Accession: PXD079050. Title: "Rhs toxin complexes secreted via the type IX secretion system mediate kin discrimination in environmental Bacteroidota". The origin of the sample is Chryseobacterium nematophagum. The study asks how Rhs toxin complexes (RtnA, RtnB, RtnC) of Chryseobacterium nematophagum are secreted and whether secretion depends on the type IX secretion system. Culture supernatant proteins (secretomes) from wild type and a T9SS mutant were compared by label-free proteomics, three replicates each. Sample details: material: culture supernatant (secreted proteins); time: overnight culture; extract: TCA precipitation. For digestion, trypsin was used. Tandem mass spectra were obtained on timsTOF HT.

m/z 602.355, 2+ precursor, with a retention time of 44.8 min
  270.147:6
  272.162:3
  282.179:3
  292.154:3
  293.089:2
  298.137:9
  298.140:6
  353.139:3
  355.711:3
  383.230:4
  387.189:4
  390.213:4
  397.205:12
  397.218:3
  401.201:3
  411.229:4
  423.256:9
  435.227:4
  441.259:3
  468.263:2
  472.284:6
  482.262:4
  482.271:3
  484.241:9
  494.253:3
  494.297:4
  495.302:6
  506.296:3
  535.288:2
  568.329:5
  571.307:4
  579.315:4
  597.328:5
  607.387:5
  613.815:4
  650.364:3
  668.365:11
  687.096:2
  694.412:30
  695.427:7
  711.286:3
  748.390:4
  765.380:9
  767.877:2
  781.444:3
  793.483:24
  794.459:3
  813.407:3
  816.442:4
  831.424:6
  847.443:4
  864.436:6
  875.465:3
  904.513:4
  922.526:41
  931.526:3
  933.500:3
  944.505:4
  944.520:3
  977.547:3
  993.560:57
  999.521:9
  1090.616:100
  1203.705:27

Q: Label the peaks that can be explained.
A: int SLA = 272.16; b(3) = 282.18; int PAE = 298.14; a(4) = 383.23; int AEVS = 387.19; int PAEV = 397.21; b(4) = 411.23; y(3) = 423.26; int SLAY = 435.23; int PAEVS = 484.24; y(4) = 494.30; b(6)-H2O = 579.32; b(6) = 597.33; y(5) = 607.39; y(6) = 694.41; b(8) = 781.44; y(7) = 793.48; y(8)-H2O = 904.51; y(8) = 922.53; b(9) = 944.51; y(9) = 993.56; y(10) = 1090.62; parent = 1203.71

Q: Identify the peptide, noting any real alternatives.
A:
* LPAEVSLAYLK	0.99

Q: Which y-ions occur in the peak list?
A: y3, y4, y5, y6, y7, y8, y9 and y10.

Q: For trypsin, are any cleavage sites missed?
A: None were missed.

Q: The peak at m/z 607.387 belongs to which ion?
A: The peak at m/z 607.387 is y(5): the last 5 residues (LAYLK), charge 1+.